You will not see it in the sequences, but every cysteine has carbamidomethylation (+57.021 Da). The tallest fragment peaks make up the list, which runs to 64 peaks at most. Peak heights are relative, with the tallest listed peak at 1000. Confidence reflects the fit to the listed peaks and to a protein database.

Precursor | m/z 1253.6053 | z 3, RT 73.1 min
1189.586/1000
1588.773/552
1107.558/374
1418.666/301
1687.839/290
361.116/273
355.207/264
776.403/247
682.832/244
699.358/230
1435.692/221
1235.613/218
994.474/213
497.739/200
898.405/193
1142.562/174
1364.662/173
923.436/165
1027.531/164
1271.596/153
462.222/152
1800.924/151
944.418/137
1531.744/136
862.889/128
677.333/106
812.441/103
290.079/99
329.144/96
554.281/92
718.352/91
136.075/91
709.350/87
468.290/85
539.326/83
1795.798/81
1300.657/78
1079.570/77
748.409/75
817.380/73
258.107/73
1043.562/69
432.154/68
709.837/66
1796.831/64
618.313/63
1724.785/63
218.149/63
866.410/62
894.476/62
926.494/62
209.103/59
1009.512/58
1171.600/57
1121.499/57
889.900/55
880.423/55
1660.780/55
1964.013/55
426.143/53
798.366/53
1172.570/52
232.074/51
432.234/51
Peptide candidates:
1. RFQSSAVM(ox)ALQEACEAYLVGLFEDTNLCAIHAK, probability 99%
Mods: oxidation on M8; Theoretical neutral mass: 3757.7902 Da; Mass error: +1.0 ppm; Matched intensity: 78%; Residues whose order the peaks leave open: R1-Q3, S4-A6, T25-N26, A32-K33
Identified fragments:
1189.586/1000 [?]
1588.773/552 [y14]
1107.558/374 [b10]
1418.666/301 [y12]
1687.839/290 [y15]
361.116/273 [internal EAC]
355.207/264 [y3]
776.403/247 [b7]
682.832/244 [b12 2+]
699.358/230 [y6]
1435.692/221 [b13]
1235.613/218 [b11]
994.474/213 [b9]
497.739/200 [b9 2+]
898.405/193 [b16 2+]
1142.562/174 [y10]
1364.662/173 [b12]
923.436/165 [b8]
1027.531/164 [y9]
1271.596/153 [y11]
462.222/152 [b8 2+]
1800.924/151 [y16]
944.418/137 [?]
1531.744/136 [y13]
862.889/128 [b15 2+]
677.333/106 [b6]
812.441/103 [y7]
290.079/99 [internal CE]
329.144/96 [internal QEA]
554.281/92 [b10 2+]
718.352/91 [b13 2+]
136.075/91 [Imm-Y]
709.350/87 [b13-H2O 2+]
468.290/85 [y4]
539.326/83 [y5]
1795.798/81 [b16]
1300.657/78 [b12-CH4SO]
1079.570/77 [?]
748.409/75 [a7]
817.380/73 [?]
258.107/73 [internal QE]
1043.562/69 [b10-CH4SO]
432.154/68 [internal ACEA]
709.837/66 [y12 2+]
1796.831/64 [?]
618.313/63 [b11 2+]
1724.785/63 [?]
218.149/63 [y2]
866.410/62 [?]
894.476/62 [?]
926.494/62 [?]
209.103/59 [internal HA]
1009.512/58 [y9-H2O]
1171.600/57 [?]
1121.499/57 [?]
889.900/55 [b16-NH3 2+]
880.423/55 [?]
1660.780/55 [?]
1964.013/55 [?]
426.143/53 [?]
798.366/53 [b14 2+]
1172.570/52 [?]
232.074/51 [internal AC]
432.234/51 [b3]

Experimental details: Sample organism: Homo sapiens. Experimental condition: clinical group: histologically normal; time: fetal; material: heart; extract: basic reversed-phase peptide fractionation; method: basic reversed-phase fractionation, LTQ Orbitrap Elite; fraction: 17. Fragmented by HCD.